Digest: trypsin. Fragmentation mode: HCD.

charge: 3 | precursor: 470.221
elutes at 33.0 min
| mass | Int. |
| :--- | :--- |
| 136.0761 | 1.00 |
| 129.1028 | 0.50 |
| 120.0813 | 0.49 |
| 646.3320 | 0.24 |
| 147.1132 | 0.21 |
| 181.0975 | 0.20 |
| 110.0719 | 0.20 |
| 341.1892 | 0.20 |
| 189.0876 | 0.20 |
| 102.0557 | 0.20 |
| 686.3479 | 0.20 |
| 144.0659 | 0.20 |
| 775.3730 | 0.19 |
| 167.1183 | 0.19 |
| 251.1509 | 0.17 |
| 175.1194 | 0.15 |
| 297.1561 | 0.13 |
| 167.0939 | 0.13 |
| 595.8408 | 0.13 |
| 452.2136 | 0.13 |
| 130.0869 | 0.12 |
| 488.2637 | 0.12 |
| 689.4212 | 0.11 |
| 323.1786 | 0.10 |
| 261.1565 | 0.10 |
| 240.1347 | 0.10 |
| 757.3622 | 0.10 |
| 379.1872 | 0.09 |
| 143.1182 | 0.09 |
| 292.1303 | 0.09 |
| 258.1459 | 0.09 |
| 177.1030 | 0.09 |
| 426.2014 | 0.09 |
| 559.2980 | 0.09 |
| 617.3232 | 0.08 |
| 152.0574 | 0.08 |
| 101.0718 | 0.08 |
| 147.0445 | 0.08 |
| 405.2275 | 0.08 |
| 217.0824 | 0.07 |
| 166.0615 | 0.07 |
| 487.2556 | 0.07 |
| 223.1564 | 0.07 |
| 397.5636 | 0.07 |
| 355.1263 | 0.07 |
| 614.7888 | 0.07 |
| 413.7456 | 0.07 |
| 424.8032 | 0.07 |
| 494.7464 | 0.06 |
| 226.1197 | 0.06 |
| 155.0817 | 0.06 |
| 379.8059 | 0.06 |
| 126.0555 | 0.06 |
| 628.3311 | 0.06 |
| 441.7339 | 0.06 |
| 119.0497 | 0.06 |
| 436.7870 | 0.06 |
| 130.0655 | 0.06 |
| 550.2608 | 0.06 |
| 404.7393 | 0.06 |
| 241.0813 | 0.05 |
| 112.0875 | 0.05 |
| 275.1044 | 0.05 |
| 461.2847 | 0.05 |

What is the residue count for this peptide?
Residues: 12.

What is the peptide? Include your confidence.
YQEGGVESAFH(cam)K (90%)

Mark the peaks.
136.0761 [immonium Y], 129.1028 [y1-H2O], 120.0813 [immonium F], 646.3320 [y5], 147.1132 [y1], 110.0719 [immonium H], 341.1892 [y2], 189.0876 [int ES-CO], 102.0557 [immonium E], 775.3730 [y6], 130.0869 [y1-NH3], 488.2637 [y3], 757.3622 [y6-H2O], 379.1872 [y6-H2O++], 292.1303 [b2], 559.2980 [y4], 101.0718 [immonium Q], 217.0824 [int ES], 614.7888 [y11-NH3++], 494.7464 [y9++], 550.2608 [y10-H2O++], 275.1044 [b2-NH3]